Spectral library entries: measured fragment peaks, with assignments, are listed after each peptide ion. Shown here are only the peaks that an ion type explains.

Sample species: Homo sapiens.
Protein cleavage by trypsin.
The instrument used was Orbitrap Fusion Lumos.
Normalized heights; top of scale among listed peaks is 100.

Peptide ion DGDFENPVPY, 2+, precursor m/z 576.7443
120.080	27	immonium F
136.075	33	immonium Y
173.054	6	b2+
279.133	100	y2+
288.083	8	b3+
564.202	6	b5+
678.233	9	b6+
Assignment confidence: near certain

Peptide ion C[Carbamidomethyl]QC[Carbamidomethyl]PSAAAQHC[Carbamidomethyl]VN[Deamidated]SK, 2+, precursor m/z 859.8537
234.144	57	y2+
261.097	9	a2+
272.070	24	b2-NH3+
289.096	82	b2+
349.172	40	y3+
421.134	18	a3+
448.244	17	y4+
449.126	74	b3+
526.259	10	internal-PSAAAQ
608.275	13	y5+
745.330	29	y6+
851.345	19	precursor-NH3++
873.388	16	y7+
944.426	20	y8+
1015.463	20	y9+
1086.495	16	y10+
1252.574	14	y12-H2O+
1270.580	100	y12+
1430.609	23	y13+
Assignment confidence: near certain